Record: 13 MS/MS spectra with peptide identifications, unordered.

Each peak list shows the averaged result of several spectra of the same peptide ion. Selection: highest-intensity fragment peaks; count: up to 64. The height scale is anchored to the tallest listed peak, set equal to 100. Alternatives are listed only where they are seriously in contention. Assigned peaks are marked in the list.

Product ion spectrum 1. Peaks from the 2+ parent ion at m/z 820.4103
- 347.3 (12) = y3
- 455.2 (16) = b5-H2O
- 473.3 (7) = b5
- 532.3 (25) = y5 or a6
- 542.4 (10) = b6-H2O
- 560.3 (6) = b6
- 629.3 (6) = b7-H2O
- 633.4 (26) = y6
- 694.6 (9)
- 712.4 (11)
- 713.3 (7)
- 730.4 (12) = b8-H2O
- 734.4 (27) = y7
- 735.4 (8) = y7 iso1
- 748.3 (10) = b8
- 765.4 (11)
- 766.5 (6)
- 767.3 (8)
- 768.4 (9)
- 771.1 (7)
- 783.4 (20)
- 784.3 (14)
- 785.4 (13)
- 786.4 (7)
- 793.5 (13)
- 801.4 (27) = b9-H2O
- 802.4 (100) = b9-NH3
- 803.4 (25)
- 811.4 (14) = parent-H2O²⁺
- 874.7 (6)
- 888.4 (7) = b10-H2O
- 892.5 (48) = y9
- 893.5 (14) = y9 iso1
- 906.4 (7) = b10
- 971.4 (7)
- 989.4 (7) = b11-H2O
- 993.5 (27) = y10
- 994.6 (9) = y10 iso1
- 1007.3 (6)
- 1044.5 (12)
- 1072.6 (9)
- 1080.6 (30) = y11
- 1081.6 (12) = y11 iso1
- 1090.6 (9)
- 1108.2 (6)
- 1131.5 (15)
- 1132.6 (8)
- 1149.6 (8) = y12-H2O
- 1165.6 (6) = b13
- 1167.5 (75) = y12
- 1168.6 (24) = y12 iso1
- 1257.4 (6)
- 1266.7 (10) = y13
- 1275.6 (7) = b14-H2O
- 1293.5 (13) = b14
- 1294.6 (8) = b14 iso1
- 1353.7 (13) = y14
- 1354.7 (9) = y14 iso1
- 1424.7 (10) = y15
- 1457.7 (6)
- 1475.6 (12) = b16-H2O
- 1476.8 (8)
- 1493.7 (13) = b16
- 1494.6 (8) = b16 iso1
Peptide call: SQASVSSTASTTGQTVK
ID confidence: 99%
Calculated monoisotopic mass: 1638.8061 Da | Backbone bonds with an ion: 12 of 16

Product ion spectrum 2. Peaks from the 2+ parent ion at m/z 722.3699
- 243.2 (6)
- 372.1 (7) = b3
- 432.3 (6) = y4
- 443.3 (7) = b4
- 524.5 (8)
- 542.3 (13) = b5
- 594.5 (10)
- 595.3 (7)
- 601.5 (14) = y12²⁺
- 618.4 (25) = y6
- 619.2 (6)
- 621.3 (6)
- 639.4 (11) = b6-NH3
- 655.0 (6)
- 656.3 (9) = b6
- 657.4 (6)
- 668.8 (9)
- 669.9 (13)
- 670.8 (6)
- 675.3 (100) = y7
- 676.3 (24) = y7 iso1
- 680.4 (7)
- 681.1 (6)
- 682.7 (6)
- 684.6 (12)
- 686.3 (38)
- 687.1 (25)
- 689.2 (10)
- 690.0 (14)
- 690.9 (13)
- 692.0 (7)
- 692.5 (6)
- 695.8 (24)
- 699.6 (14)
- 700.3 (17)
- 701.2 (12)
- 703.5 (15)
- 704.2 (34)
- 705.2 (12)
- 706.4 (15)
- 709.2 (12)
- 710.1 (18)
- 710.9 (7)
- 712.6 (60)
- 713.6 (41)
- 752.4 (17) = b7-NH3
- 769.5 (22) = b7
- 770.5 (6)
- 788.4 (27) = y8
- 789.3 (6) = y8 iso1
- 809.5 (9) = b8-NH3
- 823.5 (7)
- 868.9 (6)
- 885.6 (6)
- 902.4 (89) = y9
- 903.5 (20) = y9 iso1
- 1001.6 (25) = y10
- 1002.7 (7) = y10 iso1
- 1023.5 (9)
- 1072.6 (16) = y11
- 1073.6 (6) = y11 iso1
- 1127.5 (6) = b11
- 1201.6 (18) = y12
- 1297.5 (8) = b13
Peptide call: LEEAVNLGGEDGLK
ID confidence: 99%
Calculated monoisotopic mass: 1442.7253 Da | Backbone bonds with an ion: 10 of 13

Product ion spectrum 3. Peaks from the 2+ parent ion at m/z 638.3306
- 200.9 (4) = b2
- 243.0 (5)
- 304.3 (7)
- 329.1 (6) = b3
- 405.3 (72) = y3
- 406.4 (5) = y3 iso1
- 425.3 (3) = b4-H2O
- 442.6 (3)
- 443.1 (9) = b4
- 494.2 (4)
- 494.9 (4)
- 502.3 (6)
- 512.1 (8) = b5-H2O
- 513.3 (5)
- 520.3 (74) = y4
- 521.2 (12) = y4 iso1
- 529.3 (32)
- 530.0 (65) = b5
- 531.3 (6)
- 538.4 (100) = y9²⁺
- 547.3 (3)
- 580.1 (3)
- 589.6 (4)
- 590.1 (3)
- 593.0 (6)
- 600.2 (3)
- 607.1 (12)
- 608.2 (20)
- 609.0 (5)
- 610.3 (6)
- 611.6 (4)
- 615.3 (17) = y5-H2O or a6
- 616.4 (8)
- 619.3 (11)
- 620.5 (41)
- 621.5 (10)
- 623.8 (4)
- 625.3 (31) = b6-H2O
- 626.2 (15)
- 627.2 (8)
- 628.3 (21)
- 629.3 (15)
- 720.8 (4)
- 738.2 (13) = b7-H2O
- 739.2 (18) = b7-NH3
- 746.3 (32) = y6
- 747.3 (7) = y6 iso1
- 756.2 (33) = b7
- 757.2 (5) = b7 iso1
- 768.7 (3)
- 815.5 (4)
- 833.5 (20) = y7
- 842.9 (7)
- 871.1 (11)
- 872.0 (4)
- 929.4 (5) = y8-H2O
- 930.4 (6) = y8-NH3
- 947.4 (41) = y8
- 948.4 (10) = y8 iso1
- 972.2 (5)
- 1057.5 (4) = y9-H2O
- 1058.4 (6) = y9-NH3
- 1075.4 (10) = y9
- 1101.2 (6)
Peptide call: SLQNSIIDTER
ID confidence: 99%
Calculated monoisotopic mass: 1274.6466 Da | Backbone bonds with an ion: 6 of 10

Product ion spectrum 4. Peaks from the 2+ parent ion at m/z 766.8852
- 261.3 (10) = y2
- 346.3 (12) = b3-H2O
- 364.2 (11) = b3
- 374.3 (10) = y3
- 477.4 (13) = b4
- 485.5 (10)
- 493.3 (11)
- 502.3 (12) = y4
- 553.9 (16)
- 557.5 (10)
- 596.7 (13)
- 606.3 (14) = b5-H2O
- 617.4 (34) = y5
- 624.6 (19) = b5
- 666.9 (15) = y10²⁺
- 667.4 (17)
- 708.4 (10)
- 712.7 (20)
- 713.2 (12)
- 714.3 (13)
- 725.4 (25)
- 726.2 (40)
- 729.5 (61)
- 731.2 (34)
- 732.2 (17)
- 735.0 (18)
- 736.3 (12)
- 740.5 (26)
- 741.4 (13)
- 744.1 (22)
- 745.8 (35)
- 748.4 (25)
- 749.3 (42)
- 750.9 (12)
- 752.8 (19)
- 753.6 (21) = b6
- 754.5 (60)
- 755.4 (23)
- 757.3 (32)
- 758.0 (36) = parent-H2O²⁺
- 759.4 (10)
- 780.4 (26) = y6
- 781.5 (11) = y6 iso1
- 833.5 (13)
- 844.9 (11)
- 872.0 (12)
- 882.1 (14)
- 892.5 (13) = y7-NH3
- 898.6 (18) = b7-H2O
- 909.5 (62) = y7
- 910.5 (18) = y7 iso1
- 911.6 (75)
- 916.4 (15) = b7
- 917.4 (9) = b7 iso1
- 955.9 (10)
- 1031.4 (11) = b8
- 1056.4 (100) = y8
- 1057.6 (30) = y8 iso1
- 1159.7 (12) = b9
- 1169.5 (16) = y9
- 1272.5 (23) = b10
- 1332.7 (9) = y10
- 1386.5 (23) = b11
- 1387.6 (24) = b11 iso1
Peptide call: LSYLFEYDQLNK
ID confidence: 99%
Calculated monoisotopic mass: 1531.7559 Da | Backbone bonds with an ion: 10 of 11

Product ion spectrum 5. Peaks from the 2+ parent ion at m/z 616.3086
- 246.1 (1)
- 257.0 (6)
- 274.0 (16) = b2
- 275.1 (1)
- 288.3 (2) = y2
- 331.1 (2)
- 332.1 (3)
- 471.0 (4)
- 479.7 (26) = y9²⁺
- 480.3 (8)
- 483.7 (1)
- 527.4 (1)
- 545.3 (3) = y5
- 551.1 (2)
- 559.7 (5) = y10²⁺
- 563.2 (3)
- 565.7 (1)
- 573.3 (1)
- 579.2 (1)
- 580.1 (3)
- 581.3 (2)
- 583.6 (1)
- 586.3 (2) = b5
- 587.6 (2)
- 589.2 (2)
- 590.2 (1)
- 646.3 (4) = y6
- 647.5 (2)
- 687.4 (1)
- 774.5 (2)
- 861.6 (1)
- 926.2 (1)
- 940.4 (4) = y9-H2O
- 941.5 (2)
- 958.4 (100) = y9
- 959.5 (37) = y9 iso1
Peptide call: LC[+57.0215]PSQTGAELR
ID confidence: 99%
Calculated monoisotopic mass: 1230.6027 Da | Backbone bonds with an ion: 5 of 10

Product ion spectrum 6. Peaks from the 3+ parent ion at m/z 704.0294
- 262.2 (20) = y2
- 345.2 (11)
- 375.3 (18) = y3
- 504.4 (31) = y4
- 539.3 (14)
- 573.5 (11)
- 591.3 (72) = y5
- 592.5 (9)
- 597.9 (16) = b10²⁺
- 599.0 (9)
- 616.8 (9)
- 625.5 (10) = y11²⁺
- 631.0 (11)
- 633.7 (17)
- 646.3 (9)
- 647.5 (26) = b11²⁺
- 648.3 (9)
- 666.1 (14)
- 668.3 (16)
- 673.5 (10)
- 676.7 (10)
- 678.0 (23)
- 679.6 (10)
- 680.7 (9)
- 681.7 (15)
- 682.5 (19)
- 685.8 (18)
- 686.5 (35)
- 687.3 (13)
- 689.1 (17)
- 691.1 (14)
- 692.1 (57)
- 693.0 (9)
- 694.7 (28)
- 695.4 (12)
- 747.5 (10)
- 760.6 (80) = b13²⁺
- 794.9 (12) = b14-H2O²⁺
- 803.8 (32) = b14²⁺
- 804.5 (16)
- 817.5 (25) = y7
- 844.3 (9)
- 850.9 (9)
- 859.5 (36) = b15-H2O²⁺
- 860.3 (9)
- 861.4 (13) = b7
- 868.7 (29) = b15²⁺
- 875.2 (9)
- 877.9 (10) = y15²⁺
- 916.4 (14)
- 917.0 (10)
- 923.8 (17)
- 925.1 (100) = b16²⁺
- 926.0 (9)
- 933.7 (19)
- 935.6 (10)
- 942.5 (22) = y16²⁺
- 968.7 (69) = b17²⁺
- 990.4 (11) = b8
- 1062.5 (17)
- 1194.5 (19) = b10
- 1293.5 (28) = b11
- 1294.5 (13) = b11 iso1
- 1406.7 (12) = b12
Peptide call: LLEYDNIEGM[+15.9949]VLLSELSR
ID confidence: 99%
Calculated monoisotopic mass: 2109.0664 Da | Backbone bonds with an ion: 12 of 17

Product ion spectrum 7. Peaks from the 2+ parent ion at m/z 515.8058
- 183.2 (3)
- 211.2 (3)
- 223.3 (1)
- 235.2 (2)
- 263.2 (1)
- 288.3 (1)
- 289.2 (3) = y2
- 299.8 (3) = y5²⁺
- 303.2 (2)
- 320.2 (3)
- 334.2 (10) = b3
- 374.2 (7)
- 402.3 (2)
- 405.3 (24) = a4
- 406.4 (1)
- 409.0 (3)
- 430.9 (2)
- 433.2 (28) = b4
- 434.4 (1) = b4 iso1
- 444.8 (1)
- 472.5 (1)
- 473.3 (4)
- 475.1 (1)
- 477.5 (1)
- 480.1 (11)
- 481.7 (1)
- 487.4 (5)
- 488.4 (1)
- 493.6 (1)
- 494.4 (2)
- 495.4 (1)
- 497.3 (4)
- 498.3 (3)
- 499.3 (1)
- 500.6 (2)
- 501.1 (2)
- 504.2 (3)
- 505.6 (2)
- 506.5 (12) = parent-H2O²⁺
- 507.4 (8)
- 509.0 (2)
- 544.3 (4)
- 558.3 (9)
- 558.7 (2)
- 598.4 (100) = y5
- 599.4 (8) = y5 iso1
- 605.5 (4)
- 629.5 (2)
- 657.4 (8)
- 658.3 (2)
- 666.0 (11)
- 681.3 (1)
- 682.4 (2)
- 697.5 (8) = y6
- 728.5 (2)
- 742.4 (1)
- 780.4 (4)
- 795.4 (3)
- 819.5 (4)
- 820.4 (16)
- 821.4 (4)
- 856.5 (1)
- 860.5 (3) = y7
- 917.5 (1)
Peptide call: LGYVPVINR
ID confidence: 99%
Calculated monoisotopic mass: 1029.5971 Da | Backbone bonds with an ion: 4 of 8

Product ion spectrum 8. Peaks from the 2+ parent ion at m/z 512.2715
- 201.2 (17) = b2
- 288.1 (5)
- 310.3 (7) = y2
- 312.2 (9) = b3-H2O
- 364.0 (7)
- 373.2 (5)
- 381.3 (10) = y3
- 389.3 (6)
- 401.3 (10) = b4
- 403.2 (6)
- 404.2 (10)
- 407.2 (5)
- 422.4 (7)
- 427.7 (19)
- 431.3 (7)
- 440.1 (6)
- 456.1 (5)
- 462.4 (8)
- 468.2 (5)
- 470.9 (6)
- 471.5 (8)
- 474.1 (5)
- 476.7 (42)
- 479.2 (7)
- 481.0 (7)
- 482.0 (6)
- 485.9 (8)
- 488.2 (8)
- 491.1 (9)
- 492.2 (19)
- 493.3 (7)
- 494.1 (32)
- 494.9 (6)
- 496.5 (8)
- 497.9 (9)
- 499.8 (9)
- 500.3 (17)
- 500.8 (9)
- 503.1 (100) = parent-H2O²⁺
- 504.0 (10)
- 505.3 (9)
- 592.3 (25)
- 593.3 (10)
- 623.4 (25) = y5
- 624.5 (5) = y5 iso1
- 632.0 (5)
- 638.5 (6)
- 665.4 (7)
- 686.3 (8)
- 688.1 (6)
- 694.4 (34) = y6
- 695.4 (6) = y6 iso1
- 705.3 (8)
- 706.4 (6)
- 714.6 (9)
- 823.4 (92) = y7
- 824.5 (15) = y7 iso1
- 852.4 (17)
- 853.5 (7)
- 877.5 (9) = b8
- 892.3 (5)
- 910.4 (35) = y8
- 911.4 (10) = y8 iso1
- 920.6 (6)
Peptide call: ISEAIEAYK
ID confidence: 99%
Calculated monoisotopic mass: 1022.5284 Da | Backbone bonds with an ion: 7 of 8

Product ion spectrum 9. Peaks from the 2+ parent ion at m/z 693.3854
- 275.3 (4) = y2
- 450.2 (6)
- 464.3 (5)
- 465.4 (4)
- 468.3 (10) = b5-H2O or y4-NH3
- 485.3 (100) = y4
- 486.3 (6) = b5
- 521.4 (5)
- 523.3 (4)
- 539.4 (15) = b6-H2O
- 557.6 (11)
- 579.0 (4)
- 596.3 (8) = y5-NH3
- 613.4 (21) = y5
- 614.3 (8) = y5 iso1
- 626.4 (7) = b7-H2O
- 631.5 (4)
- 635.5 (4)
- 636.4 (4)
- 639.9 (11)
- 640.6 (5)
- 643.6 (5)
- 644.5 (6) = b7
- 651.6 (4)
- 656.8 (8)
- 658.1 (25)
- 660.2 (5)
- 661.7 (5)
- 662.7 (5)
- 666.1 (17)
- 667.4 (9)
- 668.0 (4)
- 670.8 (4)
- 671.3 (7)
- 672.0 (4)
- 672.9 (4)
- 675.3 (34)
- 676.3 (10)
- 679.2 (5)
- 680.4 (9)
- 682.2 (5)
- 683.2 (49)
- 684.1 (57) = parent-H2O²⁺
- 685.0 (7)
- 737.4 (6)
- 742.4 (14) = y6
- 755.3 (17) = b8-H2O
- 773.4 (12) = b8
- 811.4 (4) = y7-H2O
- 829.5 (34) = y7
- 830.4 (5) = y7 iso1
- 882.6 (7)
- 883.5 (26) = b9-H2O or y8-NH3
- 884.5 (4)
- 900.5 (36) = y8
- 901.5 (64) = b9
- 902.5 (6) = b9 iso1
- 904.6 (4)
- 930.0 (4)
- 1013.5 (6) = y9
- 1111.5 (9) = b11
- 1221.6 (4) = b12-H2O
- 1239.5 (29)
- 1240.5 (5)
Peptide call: SLATLASEQPIQK
ID confidence: 99%
Calculated monoisotopic mass: 1384.7562 Da | Backbone bonds with an ion: 7 of 12

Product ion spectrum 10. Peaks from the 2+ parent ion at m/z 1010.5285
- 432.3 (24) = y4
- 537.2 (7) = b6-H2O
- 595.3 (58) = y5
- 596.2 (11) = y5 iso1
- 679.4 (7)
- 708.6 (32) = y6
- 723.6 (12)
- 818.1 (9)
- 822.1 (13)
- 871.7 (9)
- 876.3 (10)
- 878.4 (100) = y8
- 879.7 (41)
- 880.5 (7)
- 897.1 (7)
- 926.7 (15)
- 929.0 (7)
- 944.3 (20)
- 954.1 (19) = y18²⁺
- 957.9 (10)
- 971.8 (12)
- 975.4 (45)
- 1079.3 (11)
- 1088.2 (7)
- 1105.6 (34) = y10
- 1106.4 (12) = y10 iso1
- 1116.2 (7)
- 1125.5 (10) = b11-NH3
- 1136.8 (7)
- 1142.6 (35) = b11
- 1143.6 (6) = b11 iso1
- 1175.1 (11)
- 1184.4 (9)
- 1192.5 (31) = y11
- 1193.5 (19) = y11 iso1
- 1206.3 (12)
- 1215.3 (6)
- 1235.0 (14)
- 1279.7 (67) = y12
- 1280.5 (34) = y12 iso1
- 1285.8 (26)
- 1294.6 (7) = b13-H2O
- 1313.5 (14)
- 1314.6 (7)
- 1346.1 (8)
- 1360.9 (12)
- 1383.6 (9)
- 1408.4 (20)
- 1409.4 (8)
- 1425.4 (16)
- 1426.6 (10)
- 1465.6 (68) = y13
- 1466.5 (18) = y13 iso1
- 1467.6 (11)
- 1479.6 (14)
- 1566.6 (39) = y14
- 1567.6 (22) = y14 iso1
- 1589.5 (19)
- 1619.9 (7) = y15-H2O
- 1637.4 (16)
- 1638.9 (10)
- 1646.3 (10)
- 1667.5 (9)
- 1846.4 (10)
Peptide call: IPTAATWSSNLGLIYGAER
ID confidence: 99%
Calculated monoisotopic mass: 2019.0425 Da | Backbone bonds with an ion: 10 of 18

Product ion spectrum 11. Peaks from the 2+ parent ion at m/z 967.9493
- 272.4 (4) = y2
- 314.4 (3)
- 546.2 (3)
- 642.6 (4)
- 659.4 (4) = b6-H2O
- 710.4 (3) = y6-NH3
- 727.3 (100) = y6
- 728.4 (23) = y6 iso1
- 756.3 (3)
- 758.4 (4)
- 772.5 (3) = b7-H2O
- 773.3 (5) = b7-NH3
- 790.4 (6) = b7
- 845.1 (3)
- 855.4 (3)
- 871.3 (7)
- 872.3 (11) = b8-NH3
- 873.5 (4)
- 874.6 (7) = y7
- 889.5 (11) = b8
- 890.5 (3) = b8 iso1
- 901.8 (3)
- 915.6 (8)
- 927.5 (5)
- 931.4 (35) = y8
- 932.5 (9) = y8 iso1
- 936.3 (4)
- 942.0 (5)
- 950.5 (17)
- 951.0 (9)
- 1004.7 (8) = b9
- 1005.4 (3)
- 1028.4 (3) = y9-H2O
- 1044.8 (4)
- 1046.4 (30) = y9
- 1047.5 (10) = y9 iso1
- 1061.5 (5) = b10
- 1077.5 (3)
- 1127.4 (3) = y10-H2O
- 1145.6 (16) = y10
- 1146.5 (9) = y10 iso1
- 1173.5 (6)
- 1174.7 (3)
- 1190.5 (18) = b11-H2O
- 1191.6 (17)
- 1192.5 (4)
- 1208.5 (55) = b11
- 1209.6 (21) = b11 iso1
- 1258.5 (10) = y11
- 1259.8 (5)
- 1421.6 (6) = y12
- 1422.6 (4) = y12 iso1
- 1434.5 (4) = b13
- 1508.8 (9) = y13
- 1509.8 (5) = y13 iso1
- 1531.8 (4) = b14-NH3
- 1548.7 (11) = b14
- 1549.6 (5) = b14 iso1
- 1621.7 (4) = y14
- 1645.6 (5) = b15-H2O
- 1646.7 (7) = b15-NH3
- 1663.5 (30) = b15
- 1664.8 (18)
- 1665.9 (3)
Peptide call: NQALSYLVDGM[+15.9949]PENDPR
ID confidence: 99%
Calculated monoisotopic mass: 1933.8840 Da | Backbone bonds with an ion: 12 of 16

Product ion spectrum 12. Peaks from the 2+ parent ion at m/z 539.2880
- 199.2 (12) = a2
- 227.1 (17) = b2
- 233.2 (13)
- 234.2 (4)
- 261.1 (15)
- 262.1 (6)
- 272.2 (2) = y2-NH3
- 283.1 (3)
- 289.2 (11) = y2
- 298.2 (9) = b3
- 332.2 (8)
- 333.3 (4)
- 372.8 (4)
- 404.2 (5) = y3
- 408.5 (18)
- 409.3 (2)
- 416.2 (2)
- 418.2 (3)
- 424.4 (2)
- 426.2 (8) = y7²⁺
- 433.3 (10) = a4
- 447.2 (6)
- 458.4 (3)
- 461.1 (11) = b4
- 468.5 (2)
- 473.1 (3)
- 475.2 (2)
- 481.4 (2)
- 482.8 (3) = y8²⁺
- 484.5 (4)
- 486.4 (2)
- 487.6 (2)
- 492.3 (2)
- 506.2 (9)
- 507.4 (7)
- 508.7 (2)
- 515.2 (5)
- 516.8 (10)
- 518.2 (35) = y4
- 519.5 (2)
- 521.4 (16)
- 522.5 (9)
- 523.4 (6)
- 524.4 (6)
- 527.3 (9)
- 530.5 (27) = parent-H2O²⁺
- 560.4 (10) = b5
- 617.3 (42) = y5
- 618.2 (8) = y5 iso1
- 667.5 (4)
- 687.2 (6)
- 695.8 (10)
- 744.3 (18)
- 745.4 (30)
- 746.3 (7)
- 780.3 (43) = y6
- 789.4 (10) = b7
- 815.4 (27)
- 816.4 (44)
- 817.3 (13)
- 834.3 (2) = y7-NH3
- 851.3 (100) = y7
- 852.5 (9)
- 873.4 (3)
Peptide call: LLAYVNDNR
ID confidence: 99%
Calculated monoisotopic mass: 1076.5615 Da | Backbone bonds with an ion: 7 of 8

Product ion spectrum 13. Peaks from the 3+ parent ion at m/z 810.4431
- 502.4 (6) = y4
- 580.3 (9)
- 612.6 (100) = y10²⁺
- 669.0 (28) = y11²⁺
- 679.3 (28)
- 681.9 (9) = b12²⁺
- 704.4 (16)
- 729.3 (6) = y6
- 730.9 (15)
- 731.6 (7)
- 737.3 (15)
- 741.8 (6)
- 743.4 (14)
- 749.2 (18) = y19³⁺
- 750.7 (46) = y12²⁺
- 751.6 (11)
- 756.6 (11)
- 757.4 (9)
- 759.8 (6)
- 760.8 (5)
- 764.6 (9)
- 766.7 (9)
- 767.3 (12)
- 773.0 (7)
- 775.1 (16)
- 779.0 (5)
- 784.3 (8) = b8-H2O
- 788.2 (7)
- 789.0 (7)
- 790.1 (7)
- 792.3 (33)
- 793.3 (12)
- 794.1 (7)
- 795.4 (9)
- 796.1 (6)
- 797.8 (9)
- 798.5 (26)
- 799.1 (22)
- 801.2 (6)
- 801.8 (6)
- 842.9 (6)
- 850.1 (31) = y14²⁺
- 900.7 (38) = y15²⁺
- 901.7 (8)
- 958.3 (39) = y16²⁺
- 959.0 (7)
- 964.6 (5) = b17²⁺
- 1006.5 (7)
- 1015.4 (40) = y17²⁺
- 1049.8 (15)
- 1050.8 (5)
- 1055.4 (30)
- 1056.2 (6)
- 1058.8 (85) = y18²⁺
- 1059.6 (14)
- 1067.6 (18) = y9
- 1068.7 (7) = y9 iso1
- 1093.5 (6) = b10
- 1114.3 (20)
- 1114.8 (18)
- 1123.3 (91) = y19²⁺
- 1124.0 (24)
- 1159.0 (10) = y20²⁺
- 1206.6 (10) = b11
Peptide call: LAESNDTAQYIRPLQQVILTR
ID confidence: 99%
Calculated monoisotopic mass: 2428.3074 Da | Backbone bonds with an ion: 13 of 20

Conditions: The sample is from Schizosaccharomyces pombe. Fragmentation = CID. The fragment scans are low resolution (about ±0.5 m/z).